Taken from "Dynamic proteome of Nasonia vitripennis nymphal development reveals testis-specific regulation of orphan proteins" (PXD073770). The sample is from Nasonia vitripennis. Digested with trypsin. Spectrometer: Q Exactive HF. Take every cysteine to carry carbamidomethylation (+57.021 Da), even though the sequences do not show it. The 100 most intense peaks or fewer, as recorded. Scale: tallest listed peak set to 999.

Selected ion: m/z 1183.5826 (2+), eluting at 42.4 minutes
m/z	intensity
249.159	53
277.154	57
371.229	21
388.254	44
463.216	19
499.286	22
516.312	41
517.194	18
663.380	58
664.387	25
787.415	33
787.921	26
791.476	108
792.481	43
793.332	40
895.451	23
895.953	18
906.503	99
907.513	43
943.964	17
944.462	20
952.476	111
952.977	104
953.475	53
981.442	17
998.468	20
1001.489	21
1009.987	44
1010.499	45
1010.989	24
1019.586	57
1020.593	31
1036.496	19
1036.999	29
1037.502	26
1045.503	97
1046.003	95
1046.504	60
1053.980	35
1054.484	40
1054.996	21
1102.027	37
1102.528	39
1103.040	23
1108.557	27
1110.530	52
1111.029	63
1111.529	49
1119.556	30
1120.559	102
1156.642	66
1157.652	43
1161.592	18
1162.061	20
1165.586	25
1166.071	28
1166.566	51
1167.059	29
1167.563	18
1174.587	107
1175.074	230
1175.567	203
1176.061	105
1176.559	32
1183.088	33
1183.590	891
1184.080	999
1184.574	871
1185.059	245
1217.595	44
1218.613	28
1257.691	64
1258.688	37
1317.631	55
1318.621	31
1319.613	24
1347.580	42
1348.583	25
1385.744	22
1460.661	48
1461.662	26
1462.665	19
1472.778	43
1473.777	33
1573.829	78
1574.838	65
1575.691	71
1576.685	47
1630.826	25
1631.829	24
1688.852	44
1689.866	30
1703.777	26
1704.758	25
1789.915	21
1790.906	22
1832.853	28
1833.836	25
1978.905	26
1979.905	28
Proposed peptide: YLADNTDTSQTHIDKFQQLK
Match confidence: very strong, 99%
Mods: none | Elemental formula: C103H160N28O36 | Calculated monoisotopic mass: 2365.1550 Da | Error: -1.8 ppm | Explained intensity: 48% | Backbone bonds with an ion: 18 of 19 | Order taken from the database: Y1-L2
Peak annotations: 388.254 y3, 516.312 y4, 663.380 y5, 791.476 y6, 906.503 y7, 1019.586 y8, 1156.642 y9, 1257.691 y10, 1385.744 y11, 1472.778 y12, 1573.829 y13, 787.415 y13^2, 1688.852 y14, 1789.915 y15, 895.451 y15^2, 952.476 y16^2, 1009.987 y17^2, 1045.503 y18^2, 277.154 b2, 463.216 b4, 793.332 b7, 1347.580 b12, 1460.661 b13, 1575.691 b14, 1703.777 b15, 1978.905 b17, 1053.980 b18^2, 1110.530 b19^2, 371.229 y3-NH3, 499.286 y4-NH3, 943.964 y16-NH3^2, 1001.489 y17-NH3^2, 1036.496 y18-H2O^2, 1036.999 y18-NH3^2, 1832.853 b16-H2O, 981.442 b17-NH3^2, 1102.027 b19-NH3^2, 249.159 a2, 1174.587 precursor-H2O^2, 1175.074 precursor-NH3^2, 664.387 y5 iso1, 787.921 y13^2 iso1, 792.481 y6 iso1, 895.953 y15^2 iso1, 907.513 y7 iso1, 944.462 y16-NH3^2 iso1, 952.977 y16^2 iso1, 953.475 y16^2 iso2, 1020.593 y8 iso1, 1037.502 y18-NH3^2 iso1, 1046.003 y18^2 iso1, 1046.504 y18^2 iso2, 1054.484 b18^2 iso1, 1102.528 b19-NH3^2 iso1, 1111.029 b19^2 iso1, 1111.529 b19^2 iso2, 1157.652 y9 iso1, 1175.567 precursor-NH3^2 iso1, 1176.061 precursor-NH3^2 iso2, 1176.559 precursor-NH3^2 iso3, 1258.688 y10 iso1, 1348.583 b12 iso1, 1461.662 b13 iso1, 1462.665 b13 iso2, 1473.777 y12 iso1, 1574.838 y13 iso1, 1576.685 b14 iso1, 1689.866 y14 iso1, 1790.906 y15 iso1, 1979.905 b17 iso1